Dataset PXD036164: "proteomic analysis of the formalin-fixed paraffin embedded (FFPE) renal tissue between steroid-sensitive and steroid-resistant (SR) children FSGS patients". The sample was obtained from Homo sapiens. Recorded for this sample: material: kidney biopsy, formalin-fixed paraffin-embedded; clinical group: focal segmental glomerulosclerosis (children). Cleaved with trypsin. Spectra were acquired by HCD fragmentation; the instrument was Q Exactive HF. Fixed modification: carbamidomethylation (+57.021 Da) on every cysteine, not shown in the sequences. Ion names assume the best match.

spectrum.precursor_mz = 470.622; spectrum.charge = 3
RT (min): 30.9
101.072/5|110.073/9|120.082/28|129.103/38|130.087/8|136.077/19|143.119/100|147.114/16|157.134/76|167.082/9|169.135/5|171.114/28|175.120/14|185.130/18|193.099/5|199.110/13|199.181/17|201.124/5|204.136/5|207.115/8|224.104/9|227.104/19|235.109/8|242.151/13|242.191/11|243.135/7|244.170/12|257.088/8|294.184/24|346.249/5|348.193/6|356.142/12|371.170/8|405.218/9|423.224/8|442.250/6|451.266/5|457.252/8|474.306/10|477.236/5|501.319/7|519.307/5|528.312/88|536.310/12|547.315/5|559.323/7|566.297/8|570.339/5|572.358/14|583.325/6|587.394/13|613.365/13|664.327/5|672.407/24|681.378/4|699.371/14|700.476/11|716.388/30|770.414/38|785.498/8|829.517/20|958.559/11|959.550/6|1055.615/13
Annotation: 147.114 = y1+ +K, 204.136 = y2+ +G, 346.249 = y3+ +K[Methyl], 474.306 = y4+ +Q, 587.394 = y5+ +I, 700.476 = y6+ +L, 829.517 = y7+ +E, 958.559 = y8+ +E, 1055.615 = y9+ +P, 528.312 = y9++, 613.365 = y11++ +GL, 185.130 = b2+ +AI, 242.151 = b3+ +G, 129.103 = y1-H2O+, 130.087 = y1-NH3+, 519.307 = y9-H2O++, 157.134 = a2+, 101.072 = Imm-Q
Assignment: AIGLPEELIQK[Methyl]GK
Est. probability: 90%
Calculated monoisotopic mass: 1408.8290 Da
Intensity explained: 37%
Bonds covered: 11 of 12
Protein: Fatty acid-binding protein, liver (FABP1, P07148)
Position in protein: 21-33
Taxon: Homo sapiens
Neutral mass: 1408.844 Da
Order not shown by the fragments: A1-I2